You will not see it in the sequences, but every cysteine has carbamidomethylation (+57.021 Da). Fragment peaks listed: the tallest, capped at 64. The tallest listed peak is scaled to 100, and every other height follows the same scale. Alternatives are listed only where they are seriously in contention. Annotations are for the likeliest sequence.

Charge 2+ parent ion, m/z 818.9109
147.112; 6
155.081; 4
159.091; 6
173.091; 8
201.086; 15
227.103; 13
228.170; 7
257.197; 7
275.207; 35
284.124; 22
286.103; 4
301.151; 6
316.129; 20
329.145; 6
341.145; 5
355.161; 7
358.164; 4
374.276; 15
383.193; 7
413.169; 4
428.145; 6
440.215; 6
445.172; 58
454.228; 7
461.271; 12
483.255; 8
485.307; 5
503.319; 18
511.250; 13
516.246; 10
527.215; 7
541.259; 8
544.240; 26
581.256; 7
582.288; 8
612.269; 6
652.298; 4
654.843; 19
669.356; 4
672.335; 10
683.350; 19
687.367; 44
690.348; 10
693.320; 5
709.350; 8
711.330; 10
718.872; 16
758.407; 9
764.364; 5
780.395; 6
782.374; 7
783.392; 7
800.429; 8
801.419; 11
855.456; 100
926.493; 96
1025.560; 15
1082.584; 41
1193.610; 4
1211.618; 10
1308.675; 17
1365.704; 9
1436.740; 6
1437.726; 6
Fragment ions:
y1	147.112
int. GP	155.081
a2	173.091
b2	201.086
int. PE	227.103
y2-H2O	257.197
y2	275.207
int. GPE	284.124
a4	301.151
b4	329.145
int. GPEG	341.145
int. EAGP	355.161
int. PEGV	383.193
int. PEGE	413.169
int. PEGVA	454.228
y4	461.271
int. PEGEK	541.259
int. PAPEGE	581.256
y13(2+)	654.843
y6-H2O	669.356
y14(2+)	683.350
y6	687.367
b8-H2O	693.320
b8	711.330
y15(2+)	718.872
y7	758.407
b9-H2O	764.364
b9	782.374
y16(2+)	783.392
y8	855.456
y9	926.493
y10	1025.560
y11	1082.584
y12-H2O	1193.610
y12	1211.618
y13	1308.675
y14	1365.704
y15	1436.740
Matches:
- AEAGPEGVAPAPEGEKK | confident, 99%
Modifications: none | Molecular formula: C70H113N19O26 | Matched intensity: 68% | From protein: Hypoxia up-regulated protein 1 (HYOU1, Q9Y4L1) | Protein's organism: Homo sapiens | Observed mass: 1635.807 Da | Order taken from the database: P12-E13, G14-E15

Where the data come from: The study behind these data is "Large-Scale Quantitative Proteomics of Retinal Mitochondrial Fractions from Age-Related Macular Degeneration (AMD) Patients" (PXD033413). Source species: Homo sapiens. The sample: material: retinal pigment epithelium, organelle-enriched fraction; clinical group: no AMD (Minnesota Grading System stage 1). Digestion of the proteins employed trypsin. Instrument: Orbitrap Fusion Lumos.